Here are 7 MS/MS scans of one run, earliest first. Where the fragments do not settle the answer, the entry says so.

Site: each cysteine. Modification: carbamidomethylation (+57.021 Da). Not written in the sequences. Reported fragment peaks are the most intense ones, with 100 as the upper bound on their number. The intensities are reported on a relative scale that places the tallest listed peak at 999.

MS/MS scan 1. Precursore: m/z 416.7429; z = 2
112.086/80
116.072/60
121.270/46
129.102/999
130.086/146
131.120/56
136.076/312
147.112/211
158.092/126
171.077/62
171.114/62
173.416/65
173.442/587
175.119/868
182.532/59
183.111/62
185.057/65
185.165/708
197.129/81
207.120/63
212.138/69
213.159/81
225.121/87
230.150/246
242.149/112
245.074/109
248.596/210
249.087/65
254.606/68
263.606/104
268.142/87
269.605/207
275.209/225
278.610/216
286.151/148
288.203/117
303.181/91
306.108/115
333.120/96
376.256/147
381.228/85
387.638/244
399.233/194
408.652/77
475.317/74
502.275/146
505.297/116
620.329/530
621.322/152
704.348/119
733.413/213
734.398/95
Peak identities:
y1: 147.112
y2: 275.209
y3: 376.256
y4: 505.297
y5: 620.329
y6: 733.413
b2: 213.159
y1-H2O: 129.102
y1-NH3: 130.086
a2: 185.165
Interpretation: VIDETKK
Reliability: 0.95

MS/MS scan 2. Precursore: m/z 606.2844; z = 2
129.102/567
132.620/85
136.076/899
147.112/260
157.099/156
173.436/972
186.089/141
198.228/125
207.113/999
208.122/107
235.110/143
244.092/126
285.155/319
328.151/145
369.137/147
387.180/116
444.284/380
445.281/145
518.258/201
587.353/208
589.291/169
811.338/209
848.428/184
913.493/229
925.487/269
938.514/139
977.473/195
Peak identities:
y1: 147.112
y4: 444.284
y7: 848.428
y8: 977.473
b2: 235.110
y1-H2O: 129.102
a2: 207.113
Y immonium: 136.076
Interpretation: AYEEQM[+15.9949]PSIK
Reliability: 0.80
Alternative assignments: something unlisted (0.20)

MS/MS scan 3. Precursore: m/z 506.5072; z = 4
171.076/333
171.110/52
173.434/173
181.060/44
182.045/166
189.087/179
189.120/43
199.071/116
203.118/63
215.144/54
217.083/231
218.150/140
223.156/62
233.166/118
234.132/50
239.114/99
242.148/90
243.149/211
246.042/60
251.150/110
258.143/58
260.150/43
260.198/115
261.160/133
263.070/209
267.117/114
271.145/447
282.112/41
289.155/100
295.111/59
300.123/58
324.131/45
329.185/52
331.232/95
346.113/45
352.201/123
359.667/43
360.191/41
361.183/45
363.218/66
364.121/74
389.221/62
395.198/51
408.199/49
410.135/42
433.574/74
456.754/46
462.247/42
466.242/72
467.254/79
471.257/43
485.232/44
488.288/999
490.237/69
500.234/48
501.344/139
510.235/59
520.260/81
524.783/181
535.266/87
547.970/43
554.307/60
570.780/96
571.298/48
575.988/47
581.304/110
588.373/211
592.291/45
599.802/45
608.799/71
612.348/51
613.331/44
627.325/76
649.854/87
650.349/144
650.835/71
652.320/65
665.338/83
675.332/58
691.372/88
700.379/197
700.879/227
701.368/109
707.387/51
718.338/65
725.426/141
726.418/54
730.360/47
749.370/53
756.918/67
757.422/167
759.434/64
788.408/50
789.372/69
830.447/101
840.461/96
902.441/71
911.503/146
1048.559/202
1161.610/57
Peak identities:
y2: 260.198
y3: 331.232
y5: 501.344
y6: 588.373
y7: 725.426
y7++: 363.218
y8: 840.461
y9: 911.503
y10: 1048.559
y10++: 524.783
y12++: 649.854
y12+++: 433.574
y13++: 700.379
y13+++: 467.254
y14++: 756.918
y15++: 830.447
b2: 217.083
b3: 364.121
b10++: 592.291
b10+++: 395.198
b12++: 718.338
y13-H2O++: 691.372
b2-H2O: 199.071
b3-CH4SO: 300.123
b3-H2O: 346.113
a2: 189.087
int HAD: 324.131
int SGLA: 329.185
int LTH: 352.201
int M[+15.9949]FL: 408.199
y13++ iso1: 700.879
Interpretation: TDM[+15.9949]FLTHLHADHSGLALK
Reliability: 0.99

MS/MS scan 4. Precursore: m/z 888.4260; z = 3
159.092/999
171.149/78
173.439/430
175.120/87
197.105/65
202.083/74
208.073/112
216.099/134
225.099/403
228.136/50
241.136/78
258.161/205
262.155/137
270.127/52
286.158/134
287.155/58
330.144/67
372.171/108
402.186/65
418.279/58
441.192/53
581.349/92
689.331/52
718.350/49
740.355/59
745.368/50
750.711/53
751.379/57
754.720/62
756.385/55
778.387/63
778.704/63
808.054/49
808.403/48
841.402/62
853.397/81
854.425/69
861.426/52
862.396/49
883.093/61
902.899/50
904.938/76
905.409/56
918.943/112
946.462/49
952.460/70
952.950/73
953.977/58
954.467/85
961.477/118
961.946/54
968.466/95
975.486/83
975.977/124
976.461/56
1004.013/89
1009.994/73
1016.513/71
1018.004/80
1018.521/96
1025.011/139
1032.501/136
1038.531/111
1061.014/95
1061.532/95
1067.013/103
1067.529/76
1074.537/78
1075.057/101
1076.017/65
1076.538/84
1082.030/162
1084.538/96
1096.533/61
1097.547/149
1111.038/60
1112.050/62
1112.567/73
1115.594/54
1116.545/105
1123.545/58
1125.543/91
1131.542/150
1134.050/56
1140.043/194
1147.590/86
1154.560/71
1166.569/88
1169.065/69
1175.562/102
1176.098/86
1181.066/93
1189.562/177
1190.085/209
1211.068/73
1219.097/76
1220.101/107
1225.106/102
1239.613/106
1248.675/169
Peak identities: none
Interpretation: no confident match

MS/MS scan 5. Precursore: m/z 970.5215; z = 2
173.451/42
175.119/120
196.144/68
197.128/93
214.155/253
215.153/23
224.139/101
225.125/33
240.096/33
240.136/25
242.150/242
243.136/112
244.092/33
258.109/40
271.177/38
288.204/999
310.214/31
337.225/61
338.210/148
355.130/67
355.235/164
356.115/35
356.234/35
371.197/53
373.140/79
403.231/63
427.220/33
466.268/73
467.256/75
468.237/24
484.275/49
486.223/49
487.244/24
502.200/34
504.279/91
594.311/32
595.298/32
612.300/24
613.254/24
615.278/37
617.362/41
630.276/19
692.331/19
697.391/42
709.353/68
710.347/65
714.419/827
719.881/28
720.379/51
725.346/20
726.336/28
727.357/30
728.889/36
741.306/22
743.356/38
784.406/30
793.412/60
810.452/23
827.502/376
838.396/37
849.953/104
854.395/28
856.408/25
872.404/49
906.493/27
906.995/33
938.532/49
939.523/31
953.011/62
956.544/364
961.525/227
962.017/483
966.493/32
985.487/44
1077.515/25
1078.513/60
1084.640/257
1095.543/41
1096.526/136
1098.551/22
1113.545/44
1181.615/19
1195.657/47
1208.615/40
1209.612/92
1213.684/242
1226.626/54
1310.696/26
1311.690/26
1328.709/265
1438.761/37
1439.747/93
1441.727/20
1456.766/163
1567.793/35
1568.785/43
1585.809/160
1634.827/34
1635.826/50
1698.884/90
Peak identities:
y1: 175.119
y2: 288.204
y3: 403.231
y4: 504.279
y5: 617.362
y6: 714.419
y7: 827.502
y8: 956.544
y9: 1084.640
y10: 1213.684
y11: 1328.709
y12: 1456.766
y12++: 728.889
y13: 1585.809
y13++: 793.412
y14: 1698.884
y14++: 849.953
y15++: 906.493
b2: 242.150
b3: 355.235
b4: 484.275
b6: 727.357
b7: 856.408
b9: 1113.545
b10: 1226.626
y2-NH3: 271.177
y6-NH3: 697.391
y8-H2O: 938.532
y8-NH3: 939.523
y11-H2O: 1310.696
y11-NH3: 1311.690
y12-H2O: 1438.761
y12-NH3: 1439.747
y12-H2O++: 719.881
y12-NH3++: 720.379
y13-H2O: 1567.793
y13-NH3: 1568.785
y13-H2O++: 784.406
b2-H2O: 224.139
b2-NH3: 225.125
b3-H2O: 337.225
b3-NH3: 338.210
b4-H2O: 466.268
b4-NH3: 467.256
b6-H2O: 709.353
b7-H2O: 838.396
b8-H2O: 966.493
b9-H2O: 1095.543
b9-NH3: 1096.526
b10-H2O: 1208.615
b10-NH3: 1209.612
b14-H2O: 1634.827
b14-NH3: 1635.826
a2: 214.155
p-H2O++: 961.525
p-NH3++: 962.017
int EQ-H2O: 240.096
int LE: 243.136
int QD: 244.092
int EQ: 258.109
int PITD: 427.220
int LEQD: 486.223
y15++ iso1: 906.995
Interpretation: QLLEQDEKELPITDLR
Reliability: 0.99

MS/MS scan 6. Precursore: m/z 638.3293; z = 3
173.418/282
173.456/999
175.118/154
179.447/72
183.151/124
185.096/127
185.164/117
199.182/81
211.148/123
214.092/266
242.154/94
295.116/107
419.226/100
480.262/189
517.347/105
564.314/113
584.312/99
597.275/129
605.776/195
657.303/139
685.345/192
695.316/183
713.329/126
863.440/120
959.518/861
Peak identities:
y8: 959.518
y8++: 480.262
b2: 295.116
b6: 713.329
b6-H2O: 695.316
int TFLG: 419.226
Interpretation: FM[+15.9949]TFLGIQPSEELEKK
Reliability: 0.35
Alternative assignments: something unlisted (0.65)

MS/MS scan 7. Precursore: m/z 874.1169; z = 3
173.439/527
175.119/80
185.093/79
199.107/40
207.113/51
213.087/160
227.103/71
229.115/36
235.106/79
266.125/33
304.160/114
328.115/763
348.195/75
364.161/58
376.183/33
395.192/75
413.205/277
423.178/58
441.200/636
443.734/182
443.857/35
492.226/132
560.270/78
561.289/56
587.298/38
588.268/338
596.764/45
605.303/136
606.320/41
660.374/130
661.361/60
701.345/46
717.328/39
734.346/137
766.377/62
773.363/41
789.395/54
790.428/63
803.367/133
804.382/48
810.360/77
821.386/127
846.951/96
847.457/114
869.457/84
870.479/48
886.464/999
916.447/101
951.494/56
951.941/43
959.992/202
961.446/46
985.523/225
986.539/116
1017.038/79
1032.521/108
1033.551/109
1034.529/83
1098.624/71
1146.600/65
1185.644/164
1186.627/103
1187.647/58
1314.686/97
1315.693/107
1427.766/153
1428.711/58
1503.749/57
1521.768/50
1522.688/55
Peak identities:
y1: 175.119
y2: 304.160
y4: 561.289
y5: 660.374
y6: 789.395
y7: 886.464
y7++: 443.734
y8: 985.523
y9: 1098.624
b13: 1522.688
b16++: 916.447
int PEH: 364.161
int DLF: 376.183
int PEHQL: 605.303
int PEHQLE: 734.346
Interpretation: ADDLFLPEHQLENIVPEVKEER
Reliability: 0.80
Alternative assignments: something unlisted (0.20)

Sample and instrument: Sampled organism(s): Fusobacterium nucleatum subsp. nucleatum ATCC 23726. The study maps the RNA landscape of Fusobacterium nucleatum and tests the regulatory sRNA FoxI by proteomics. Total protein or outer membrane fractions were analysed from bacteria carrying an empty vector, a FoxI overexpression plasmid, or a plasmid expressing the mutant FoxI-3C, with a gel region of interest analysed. Recorded for this sample: strain: ATCC 23726. Protease used: trypsin. Spectra from Orbitrap Fusion, fragmentation method HCD.